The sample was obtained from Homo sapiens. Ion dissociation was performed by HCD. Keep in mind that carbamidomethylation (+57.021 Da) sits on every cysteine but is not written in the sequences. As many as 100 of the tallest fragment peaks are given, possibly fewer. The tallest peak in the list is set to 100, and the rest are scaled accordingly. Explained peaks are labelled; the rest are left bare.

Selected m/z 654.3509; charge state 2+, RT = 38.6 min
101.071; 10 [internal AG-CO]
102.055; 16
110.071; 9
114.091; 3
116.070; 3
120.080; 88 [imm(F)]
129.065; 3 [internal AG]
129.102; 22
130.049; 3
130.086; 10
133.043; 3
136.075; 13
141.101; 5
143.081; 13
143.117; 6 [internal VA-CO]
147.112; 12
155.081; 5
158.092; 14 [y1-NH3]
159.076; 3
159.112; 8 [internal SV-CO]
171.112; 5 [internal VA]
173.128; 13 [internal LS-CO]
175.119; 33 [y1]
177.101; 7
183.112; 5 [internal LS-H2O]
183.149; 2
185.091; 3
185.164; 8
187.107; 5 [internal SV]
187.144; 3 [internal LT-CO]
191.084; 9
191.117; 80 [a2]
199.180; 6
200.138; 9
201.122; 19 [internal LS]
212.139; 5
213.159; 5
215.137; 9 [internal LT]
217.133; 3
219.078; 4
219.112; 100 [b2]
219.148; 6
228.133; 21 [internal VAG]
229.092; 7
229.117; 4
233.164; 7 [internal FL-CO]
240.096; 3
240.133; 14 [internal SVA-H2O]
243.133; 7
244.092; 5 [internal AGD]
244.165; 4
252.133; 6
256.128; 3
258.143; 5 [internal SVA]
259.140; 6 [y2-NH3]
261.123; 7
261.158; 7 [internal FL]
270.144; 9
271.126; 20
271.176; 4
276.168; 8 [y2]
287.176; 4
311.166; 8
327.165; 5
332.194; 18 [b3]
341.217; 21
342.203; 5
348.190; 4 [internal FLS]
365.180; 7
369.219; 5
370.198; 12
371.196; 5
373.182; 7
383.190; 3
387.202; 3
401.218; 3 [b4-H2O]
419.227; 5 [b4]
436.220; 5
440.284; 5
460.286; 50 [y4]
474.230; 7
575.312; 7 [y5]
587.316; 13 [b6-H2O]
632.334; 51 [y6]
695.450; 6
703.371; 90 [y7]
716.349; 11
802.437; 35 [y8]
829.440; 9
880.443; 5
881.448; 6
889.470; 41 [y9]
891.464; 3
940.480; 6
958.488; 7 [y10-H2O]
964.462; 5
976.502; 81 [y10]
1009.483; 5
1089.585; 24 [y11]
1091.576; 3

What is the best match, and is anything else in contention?
AFLSSVAGDALTR
Assignment confidence: very high, 99%

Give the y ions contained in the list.
y1, y2, y4, y5, y6, y7, y8, y9, y10 and y11.

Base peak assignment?
m/z 219.112 is identified as b2, representing the first 2 residues (AF), charge 1+.

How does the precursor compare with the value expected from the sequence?
Referenced to the computed m/z of 654.3513, the error is -0.7 ppm.

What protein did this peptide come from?
Stalled ribosome sensor GCN1 (GCN1, Q92616), residues 2095 to 2107.